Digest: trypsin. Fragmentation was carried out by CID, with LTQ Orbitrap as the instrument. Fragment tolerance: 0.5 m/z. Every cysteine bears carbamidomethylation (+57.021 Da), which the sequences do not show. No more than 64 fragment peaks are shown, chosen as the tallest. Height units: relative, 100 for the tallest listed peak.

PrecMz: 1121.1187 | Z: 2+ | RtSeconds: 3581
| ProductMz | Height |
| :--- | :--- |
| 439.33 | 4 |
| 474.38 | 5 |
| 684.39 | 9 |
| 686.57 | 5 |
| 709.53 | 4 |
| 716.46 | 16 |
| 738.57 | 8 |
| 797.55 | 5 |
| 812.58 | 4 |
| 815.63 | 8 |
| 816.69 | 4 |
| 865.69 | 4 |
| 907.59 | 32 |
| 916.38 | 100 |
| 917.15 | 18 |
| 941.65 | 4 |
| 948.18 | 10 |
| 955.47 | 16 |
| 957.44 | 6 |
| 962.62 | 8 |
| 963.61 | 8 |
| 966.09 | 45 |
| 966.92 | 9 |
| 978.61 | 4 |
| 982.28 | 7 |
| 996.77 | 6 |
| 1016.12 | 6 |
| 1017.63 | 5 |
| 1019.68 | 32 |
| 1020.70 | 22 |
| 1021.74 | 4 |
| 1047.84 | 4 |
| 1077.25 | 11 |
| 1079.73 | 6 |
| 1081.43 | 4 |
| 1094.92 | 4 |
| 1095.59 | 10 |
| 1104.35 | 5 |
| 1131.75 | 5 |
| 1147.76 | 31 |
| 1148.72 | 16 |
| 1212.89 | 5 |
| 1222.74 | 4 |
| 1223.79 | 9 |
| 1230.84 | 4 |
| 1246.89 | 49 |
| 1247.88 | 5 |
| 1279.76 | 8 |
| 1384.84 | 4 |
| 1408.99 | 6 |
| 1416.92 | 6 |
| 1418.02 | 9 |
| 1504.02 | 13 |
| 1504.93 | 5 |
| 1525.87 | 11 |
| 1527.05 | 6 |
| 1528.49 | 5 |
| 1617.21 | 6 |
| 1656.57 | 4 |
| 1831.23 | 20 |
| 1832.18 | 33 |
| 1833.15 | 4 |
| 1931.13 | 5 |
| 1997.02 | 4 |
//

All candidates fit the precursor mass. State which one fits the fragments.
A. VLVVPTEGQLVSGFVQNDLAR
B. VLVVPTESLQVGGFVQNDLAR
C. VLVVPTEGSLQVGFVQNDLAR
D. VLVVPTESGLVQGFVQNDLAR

It's D: VLVVPTESGLVQGFVQNDLAR. Matched b and y ion counts: 13 for A, 14 for B, 14 for C and 16 for D.

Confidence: very high, 99%
Peak annotations:
m/z 474.38: y4
m/z 716.46: y6
m/z 738.57: b7
m/z 815.63: y7
m/z 816.69: y7 13C
m/z 916.38: y17²⁺
m/z 962.62: y8
m/z 1019.68: y9
m/z 1020.70: y9 13C
m/z 1094.92: b11
m/z 1147.76: y10
m/z 1148.72: y10 13C
m/z 1222.74: b12
m/z 1246.89: y11
m/z 1247.88: y11 13C
m/z 1279.76: b13
m/z 1408.99: b14-H2O
m/z 1416.92: y13
m/z 1504.02: y14
m/z 1504.93: y14 13C
m/z 1525.87: b15
m/z 1527.05: b15 13C
m/z 1831.23: y17